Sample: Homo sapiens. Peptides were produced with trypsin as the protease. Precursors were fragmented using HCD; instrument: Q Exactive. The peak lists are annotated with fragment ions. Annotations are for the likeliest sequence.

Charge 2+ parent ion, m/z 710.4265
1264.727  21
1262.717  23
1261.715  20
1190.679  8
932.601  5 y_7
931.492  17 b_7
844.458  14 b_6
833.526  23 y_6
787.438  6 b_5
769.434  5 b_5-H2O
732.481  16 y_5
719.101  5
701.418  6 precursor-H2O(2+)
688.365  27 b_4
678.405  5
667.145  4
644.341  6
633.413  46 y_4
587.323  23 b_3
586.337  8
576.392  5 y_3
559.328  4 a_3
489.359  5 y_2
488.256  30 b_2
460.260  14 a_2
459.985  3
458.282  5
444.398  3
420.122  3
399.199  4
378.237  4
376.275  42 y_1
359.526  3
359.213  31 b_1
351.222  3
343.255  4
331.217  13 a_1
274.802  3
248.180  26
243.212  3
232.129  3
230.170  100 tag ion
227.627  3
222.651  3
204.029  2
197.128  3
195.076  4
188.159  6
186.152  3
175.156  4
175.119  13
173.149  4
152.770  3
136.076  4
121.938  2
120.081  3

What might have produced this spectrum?
(+229.16)-EEVTVGSLK(+229.16) (0.99)